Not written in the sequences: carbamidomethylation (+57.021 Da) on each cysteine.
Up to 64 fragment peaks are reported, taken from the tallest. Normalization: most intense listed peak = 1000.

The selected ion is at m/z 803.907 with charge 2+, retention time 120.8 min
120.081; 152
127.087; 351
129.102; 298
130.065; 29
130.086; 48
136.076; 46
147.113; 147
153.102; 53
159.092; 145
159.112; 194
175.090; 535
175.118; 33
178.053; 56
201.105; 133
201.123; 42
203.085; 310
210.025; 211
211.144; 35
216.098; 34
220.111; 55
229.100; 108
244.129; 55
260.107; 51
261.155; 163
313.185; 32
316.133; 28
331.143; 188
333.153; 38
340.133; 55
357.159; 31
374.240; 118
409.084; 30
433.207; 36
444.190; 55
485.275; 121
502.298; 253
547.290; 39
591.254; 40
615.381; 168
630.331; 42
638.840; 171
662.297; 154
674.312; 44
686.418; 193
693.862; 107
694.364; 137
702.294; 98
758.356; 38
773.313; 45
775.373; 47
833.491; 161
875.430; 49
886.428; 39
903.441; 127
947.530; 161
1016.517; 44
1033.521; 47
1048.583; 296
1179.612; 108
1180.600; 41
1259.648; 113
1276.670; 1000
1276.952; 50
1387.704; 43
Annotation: 147.113 is y1+ +K, 261.155 is y2+ +N, 374.240 is y3+ +L, 502.298 is y4+ +Q, 615.381 is y5+ +I, 686.418 is y6+ +A, 833.491 is y7+ +F, 947.530 is y8+ +N, 1048.583 is y9+ +T, 1179.612 is y10+ +M, 1276.670 is y11+ +P, 638.840 is y11++, 203.085 is b2+ +AM, 331.143 is b3+ +Q, 129.102 is y1-H2O+, 130.086 is y1-NH3+, 244.129 is y2-NH3+, 485.275 is y4-NH3+, 1259.648 is y11-NH3+, 630.331 is y11-NH3++, 1387.704 is y12-NH3+, 693.862 is y12-H2O++, 175.090 is a2+, 201.105 is int(PM-CO), 216.098 is int(TN), 229.100 is int(PM), 260.107 is int(MQ), 313.185 is int(AIQ), 333.153 is int(NFA), 357.159 is int(MQP), 444.190 is int(PMTN), 662.297 is int(PMTNFA), 120.081 is imm. F, 694.364 is y12-H2O++ M+1
Possible sequences:
#1 AMQPMTNFAIQLNK (0.99)
Molecular formula: C70H115N19O20S2 | Calculated mass: 1605.8007 Da | Intensity explained: 73% | Cleavages seen: 12 of 13 | Protein match: AP complex subunit beta (AP-1-2beta, Q24253) | Location: 730-743 | Protein's organism: Drosophila melanogaster

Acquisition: This one is from Drosophila melanogaster. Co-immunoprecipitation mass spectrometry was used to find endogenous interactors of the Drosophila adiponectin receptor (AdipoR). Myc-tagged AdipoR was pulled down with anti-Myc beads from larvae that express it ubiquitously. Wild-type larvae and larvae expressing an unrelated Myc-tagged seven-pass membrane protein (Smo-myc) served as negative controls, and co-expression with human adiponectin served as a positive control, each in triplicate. The sample: material: whole larvae lysate; extract: anti-Myc immunoprecipitation. Digestion enzyme: trypsin. Analysis was carried out on Q Exactive.